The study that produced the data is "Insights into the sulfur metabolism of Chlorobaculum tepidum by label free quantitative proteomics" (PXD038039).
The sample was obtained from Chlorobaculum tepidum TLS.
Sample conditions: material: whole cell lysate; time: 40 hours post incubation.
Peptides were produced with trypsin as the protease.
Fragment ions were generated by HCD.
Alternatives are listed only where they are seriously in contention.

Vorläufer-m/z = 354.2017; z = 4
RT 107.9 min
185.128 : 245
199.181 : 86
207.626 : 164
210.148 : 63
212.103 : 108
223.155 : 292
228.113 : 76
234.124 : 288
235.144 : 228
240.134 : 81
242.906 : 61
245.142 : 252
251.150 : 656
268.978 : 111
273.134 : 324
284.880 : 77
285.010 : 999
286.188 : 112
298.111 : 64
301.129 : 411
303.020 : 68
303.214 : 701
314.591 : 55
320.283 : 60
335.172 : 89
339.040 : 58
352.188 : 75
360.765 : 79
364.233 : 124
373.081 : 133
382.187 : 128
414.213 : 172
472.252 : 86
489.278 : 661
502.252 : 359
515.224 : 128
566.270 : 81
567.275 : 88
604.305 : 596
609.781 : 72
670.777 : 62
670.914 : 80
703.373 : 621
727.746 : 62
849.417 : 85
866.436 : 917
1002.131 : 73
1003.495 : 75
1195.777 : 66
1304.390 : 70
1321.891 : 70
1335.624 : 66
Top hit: IALLHYVDGEKR
Match probability: 0.99
Other candidates: -
Modified residues: none
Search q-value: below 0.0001
From protein: Large ribosomal subunit protein uL2 (rplB, Q8KAH5)
Location: 91-102
Taxon: Chlorobaculum tepidum
Order not shown by the fragments: I1-A2, G9-E10, K11-R12
Matched peaks: 185.128 -> b2; 207.626 -> y3-H2O++; 223.155 -> int(LH-CO); 245.142 -> y4++; 251.150 -> int(LH); 273.134 -> int(HY-CO); 286.188 -> y2-NH3; 301.129 -> int(HY); 303.214 -> y2; 335.172 -> y8+++; 352.188 -> y6++; 364.233 -> int(LLH); 414.213 -> int(LHY); 472.252 -> y4-NH3; 489.278 -> y4; 502.252 -> y8++; 515.224 -> int(HYVD); 604.305 -> y5; 703.373 -> y6; 849.417 -> y7-NH3; 866.436 -> y7; 1003.495 -> y8